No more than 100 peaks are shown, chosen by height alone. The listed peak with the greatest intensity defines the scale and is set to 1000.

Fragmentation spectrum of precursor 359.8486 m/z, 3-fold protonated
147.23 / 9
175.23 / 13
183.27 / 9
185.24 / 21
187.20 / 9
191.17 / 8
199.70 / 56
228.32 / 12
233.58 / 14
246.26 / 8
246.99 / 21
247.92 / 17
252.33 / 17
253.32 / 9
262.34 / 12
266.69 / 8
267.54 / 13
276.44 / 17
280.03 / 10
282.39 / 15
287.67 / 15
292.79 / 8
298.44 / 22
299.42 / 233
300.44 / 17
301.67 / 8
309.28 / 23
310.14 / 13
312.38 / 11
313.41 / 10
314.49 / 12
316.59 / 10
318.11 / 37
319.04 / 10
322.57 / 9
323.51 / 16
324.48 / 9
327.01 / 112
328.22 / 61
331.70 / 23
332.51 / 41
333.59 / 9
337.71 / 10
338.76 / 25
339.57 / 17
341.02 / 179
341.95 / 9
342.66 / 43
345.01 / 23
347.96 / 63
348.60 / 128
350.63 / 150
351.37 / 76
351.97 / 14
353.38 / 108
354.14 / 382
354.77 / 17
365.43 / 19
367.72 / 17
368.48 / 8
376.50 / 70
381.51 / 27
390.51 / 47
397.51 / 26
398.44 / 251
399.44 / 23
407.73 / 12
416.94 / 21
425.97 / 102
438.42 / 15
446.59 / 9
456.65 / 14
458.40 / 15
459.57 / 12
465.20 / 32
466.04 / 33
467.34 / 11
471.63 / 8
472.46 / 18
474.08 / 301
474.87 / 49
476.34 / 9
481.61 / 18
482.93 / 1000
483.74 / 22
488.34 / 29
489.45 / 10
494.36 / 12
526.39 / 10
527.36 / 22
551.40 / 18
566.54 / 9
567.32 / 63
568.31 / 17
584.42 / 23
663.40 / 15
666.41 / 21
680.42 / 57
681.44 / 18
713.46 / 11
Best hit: INHEGEVNR(+10)
Confidence in the match: 99%
Modifications: a heavy SILAC label on R9 | Chemical formula: C37[13C]6H70N12[15N]4O16 | Calculated monoisotopic mass: 1076.5238 Da | Share of listed intensity explained: 56%
What each peak is:
m/z 185.24: y1
m/z 299.42: y2
m/z 341.02: b6 2+
m/z 354.14: precursor-H2O 3+
m/z 390.51: b7 2+
m/z 398.44: y3
m/z 399.44: y3 iso1
m/z 425.97: y7 2+
m/z 474.08: y8-H2O 2+
m/z 482.93: y8 2+
m/z 527.36: y4
m/z 584.42: y5
m/z 680.42: b6
m/z 681.44: b6 iso1

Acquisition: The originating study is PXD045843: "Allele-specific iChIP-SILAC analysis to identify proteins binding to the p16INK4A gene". Source organism: Homo sapiens. Sample details: strain: HCT116; material: cells; treatment: anti-FLAG immunoprecipitation (iChIP of p16INK4A locus). Proteolysis: trypsin. The spectra come from LTQ Orbitrap Velos, and fragmentation was by CID. Low-resolution MS/MS; allow 0.5 m/z on fragment masses.